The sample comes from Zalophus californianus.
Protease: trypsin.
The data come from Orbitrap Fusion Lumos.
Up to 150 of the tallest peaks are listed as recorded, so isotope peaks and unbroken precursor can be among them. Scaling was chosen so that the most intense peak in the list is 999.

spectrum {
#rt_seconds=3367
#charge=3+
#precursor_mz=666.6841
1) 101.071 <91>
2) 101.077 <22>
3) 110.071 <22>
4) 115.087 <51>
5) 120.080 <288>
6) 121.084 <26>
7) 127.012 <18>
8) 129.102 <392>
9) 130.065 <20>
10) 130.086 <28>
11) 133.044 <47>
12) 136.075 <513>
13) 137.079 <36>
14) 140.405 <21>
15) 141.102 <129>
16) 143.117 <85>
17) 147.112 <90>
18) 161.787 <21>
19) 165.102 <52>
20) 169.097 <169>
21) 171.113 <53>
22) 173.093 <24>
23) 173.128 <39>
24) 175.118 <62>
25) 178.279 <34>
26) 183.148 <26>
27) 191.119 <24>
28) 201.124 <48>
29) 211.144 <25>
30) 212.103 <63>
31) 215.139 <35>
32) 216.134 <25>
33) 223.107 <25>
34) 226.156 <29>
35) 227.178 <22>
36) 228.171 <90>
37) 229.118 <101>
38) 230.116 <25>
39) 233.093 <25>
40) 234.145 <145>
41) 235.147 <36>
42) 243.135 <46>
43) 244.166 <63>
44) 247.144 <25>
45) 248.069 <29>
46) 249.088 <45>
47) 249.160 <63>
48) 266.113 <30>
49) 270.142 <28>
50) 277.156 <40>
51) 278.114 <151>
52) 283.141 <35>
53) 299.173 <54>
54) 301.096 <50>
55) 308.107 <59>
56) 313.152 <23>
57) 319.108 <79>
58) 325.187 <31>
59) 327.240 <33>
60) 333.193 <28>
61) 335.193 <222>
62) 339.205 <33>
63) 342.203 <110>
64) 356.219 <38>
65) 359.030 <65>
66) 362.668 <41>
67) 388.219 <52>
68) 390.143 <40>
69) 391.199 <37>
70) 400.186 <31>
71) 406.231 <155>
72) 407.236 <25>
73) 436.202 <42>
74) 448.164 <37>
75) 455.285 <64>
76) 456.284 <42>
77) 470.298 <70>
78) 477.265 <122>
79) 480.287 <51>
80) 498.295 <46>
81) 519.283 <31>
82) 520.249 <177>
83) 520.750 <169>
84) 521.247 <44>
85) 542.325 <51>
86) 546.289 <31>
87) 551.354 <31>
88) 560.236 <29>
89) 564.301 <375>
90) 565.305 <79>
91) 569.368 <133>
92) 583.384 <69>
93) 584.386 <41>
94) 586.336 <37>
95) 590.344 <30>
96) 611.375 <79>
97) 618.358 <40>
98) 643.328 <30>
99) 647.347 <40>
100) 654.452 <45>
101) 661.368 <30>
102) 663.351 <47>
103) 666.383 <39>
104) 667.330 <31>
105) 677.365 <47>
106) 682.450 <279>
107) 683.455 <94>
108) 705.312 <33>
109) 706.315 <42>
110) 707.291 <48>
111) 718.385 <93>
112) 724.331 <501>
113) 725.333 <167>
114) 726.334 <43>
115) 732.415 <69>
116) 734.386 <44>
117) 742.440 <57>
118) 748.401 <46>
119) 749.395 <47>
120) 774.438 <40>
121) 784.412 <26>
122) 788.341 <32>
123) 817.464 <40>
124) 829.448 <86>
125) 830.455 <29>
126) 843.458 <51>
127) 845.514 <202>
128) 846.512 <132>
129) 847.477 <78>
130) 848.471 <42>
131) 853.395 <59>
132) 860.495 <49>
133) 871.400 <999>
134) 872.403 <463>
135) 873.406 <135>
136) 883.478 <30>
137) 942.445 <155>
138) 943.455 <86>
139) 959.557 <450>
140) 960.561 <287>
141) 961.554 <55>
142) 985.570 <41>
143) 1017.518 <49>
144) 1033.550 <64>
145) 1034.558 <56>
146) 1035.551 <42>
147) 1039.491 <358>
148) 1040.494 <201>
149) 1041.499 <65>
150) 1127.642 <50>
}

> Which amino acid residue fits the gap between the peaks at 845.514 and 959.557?
The gap is 114.043, which matches asparagine (N), residue mass 114.043.

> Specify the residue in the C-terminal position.
K = lysine.

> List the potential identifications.
VKVELLYNPAFC[+57.0215]SAATSK
Confidence: 0.99

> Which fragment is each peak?
120.080 -> imm F, 121.084 -> imm F isotope, 129.102 -> y1-H2O, 130.086 -> y1-NH3, 133.044 -> imm C(cam), 136.075 -> imm Y, 137.079 -> imm Y isotope, 141.102 -> internal PA-CO, 147.112 -> y1, 169.097 -> internal PA, 173.093 -> internal AT, 201.124 -> internal VE-CO, 211.144 -> b2-NH3, 212.103 -> internal NP, 215.139 -> internal EL-CO, 216.134 -> y2-H2O, 227.178 -> internal LL, 228.171 -> b2, 229.118 -> internal VE, 230.116 -> internal SAA, 234.145 -> y2, 235.147 -> y2 isotope, 243.135 -> internal EL, 248.069 -> internal C[+57.0215]S, 249.160 -> internal LY-CO, 277.156 -> internal LY, 278.114 -> internal YN, 283.141 -> internal NPA, 301.096 -> internal C[+57.0215]SA-H2O, 308.107 -> internal FC[+57.0215], 319.108 -> internal C[+57.0215]SA, 327.240 -> b3, 335.193 -> y3, 342.203 -> internal VEL, 356.219 -> internal ELL, 362.668 -> y7++, 388.219 -> y4-H2O, 390.143 -> internal C[+57.0215]SAA, 391.199 -> internal LYN, 406.231 -> y4, 407.236 -> y4 isotope, 436.202 -> y8++, 455.285 -> internal VELL, 456.284 -> internal VELL isotope, 470.298 -> internal KVEL, 477.265 -> y5, 480.287 -> b8++, 519.283 -> internal ELLY, 520.249 -> y10++, 520.750 -> y10++ isotope, 521.247 -> y10++ 2nd isotope, 546.289 -> y6-H2O, 551.354 -> b5-H2O, 564.301 -> y6, 565.305 -> y6 isotope, 569.368 -> b5, 654.452 -> a6, 682.450 -> b6, 683.455 -> b6 isotope, 706.315 -> y7-H2O, 724.331 -> y7, 725.333 -> y7 isotope, 726.334 -> y7 2nd isotope, 845.514 -> b7, 846.512 -> b7 isotope, 853.395 -> y8-H2O, 871.400 -> y8, 872.403 -> y8 isotope, 873.406 -> y8 2nd isotope, 942.445 -> y9, 943.455 -> y9 isotope, 959.557 -> b8, 960.561 -> b8 isotope, 1039.491 -> y10, 1040.494 -> y10 isotope, 1041.499 -> y10 2nd isotope, 1127.642 -> b10

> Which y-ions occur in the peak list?
y1, y2, y3, y4, y5, y6, y7, y8, y9 and y10.

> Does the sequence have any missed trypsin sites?
Missed cleavage count: 1; located after K2.